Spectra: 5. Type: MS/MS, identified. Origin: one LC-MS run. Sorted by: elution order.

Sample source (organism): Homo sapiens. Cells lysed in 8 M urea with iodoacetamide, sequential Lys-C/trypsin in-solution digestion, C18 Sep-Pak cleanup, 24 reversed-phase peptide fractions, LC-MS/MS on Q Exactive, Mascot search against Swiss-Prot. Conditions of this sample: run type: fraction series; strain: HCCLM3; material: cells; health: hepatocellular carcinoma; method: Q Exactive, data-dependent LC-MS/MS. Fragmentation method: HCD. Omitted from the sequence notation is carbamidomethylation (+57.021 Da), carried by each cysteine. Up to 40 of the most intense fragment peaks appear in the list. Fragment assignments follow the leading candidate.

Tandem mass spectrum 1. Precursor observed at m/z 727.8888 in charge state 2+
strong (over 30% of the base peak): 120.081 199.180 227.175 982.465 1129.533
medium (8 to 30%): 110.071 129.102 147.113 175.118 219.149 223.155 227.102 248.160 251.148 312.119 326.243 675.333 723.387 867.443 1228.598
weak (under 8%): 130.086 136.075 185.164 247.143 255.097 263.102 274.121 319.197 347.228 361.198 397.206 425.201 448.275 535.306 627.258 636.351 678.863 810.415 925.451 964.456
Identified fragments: 120.081 immonium F; 129.102 y1-H2O; 130.086 y1-NH3; 147.113 y1; 199.180 a2; 219.149 internal-VF-CO; 227.175 b2; 247.143 internal-VF; 263.102 internal-FD; 326.243 b3; 347.228 y3; 448.275 y4; 535.306 y5; 636.351 y6; 723.387 y7; 810.415 y8; 867.443 y9; 964.456 y10-H2O; 982.465 y10; 1129.533 y11; 1228.598 y12
Sequences that fit: {"LIVFDGSSTSTSIK": "confident"}

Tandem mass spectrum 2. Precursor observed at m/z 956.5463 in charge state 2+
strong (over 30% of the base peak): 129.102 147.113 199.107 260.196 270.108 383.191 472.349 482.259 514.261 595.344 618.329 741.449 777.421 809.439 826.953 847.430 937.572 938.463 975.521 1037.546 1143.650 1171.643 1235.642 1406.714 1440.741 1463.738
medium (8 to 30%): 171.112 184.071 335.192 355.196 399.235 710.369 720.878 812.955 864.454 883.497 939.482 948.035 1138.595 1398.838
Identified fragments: 129.102 y1-H2O; 147.113 y1; 171.112 internal-GL; 260.196 y2; 270.108 internal-PGD; 383.191 internal-PGDL; 399.235 b3; 472.349 y4; 482.259 internal-PGDLV; 514.261 b4; 595.344 internal-PGDLVL; 720.878 b13++; 741.449 y7; 777.421 b14++; 812.955 y15-H2O++; 826.953 b15++; 847.430 b7; 883.497 b16++; 937.572 y9; 948.035 p-NH3++; 975.521 b8; 1143.650 a10; 1171.643 b10; 1398.838 y13; 1440.741 b13
Sequences that fit: {"RIEDYGLKPVPGDLVLK": "confident"}

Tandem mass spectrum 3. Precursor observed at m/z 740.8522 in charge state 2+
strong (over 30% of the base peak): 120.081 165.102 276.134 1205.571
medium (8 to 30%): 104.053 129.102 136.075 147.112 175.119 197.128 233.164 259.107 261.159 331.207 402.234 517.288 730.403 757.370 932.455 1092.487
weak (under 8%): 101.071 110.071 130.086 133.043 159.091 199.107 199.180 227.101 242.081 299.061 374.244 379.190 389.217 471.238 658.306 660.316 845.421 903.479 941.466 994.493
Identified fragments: 101.071 immonium Q; 120.081 immonium F; 133.043 immonium C(cam); 159.091 immonium W; 175.119 y1; 259.107 b2-NH3; 276.134 b2; 331.207 y3; 389.217 b3; 517.288 y4; 658.306 y11-H2O++; 730.403 y6; 845.421 y7; 932.455 y8; 1092.487 y9; 1205.571 y10
Sequences that fit: {"FQLCSDNVWGVR": "confident"}

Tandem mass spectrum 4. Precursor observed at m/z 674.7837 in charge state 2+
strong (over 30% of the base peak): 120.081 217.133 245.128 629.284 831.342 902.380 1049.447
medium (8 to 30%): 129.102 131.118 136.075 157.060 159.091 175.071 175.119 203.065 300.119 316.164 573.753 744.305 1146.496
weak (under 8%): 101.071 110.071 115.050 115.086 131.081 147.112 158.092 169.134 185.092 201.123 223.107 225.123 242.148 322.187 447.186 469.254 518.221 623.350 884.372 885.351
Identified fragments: 120.081 immonium F; 158.092 y1-NH3; 175.071 a2; 175.119 y1; 203.065 b2; 217.133 internal-PF-CO; 245.128 internal-PF; 300.119 b3; 316.164 internal-PFA; 322.187 y2; 447.186 b4; 469.254 y3; 518.221 b5; 573.753 y9++; 629.284 y4; 744.305 y5; 831.342 y6; 884.372 y7-H2O; 885.351 y7-NH3; 902.380 y7; 1049.447 y8; 1146.496 y9
Sequences that fit: {"SDPFASDCFFR": "confident"}

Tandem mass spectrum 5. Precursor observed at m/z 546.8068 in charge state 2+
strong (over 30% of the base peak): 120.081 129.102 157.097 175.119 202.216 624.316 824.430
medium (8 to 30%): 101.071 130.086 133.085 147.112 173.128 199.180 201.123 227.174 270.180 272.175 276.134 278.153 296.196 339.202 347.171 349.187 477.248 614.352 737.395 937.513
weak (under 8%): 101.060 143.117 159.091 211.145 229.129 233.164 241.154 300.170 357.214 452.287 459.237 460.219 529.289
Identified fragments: 101.071 immonium Q; 120.081 immonium F; 129.102 y1-H2O; 130.086 y1-NH3; 147.112 y1; 278.153 y2; 347.171 internal-FQA; 349.187 y3; 459.237 y4-H2O; 460.219 y4-NH3; 477.248 y4; 624.316 y5; 737.395 y6; 824.430 y7; 937.513 y8
Sequences that fit: {"[Acetyl]-LISLFQAMK": "confident"}